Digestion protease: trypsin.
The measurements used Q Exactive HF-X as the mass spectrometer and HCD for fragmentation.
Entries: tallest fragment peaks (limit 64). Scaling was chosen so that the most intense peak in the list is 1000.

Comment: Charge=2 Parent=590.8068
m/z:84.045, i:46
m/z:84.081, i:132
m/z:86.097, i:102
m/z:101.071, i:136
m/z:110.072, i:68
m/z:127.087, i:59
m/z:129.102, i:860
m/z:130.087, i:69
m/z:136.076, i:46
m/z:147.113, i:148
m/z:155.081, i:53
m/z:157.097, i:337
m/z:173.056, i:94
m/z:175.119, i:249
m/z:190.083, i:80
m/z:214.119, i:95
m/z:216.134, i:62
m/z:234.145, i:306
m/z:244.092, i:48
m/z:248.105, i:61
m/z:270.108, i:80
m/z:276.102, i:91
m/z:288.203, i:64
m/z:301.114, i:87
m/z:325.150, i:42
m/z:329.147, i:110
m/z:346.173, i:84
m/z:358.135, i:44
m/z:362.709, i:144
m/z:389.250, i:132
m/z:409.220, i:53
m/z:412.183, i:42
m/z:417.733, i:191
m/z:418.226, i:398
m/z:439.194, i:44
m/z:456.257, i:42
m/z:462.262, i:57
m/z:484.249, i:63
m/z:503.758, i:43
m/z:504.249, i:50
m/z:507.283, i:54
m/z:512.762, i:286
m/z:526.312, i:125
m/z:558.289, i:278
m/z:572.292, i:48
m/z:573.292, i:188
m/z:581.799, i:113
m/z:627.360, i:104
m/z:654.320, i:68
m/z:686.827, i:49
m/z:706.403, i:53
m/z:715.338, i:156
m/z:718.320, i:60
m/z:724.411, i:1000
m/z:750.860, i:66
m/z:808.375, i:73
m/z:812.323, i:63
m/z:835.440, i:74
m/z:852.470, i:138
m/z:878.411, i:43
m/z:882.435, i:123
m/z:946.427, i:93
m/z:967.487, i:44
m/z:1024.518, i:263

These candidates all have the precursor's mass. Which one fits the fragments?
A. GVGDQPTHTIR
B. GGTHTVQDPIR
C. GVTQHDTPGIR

A. The b and y ion matches total 15 for A, 3 for B and 6 for C.

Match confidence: 0.99
Explained peaks:
84.045,immonium Q-NH3
86.097,immonium L/I
101.071,immonium Q
110.072,immonium H
129.102,a2
157.097,b2
173.056,int. GD
175.119,y1
214.119,b3
244.092,int. DQ
288.203,y2
301.114,int. GDQ
329.147,b4
362.709,y6^2
389.250,y3
417.733,y7-H2O^2
418.226,y7-NH3^2
439.194,b5-H2O
484.249,y8^2
504.249,y9-NH3^2
512.762,y9^2
526.312,y4
581.799,parent-H2O^2
627.360,y5
706.403,y6-H2O
724.411,y6
835.440,y7-NH3
852.470,y7
967.487,y8
1024.518,y9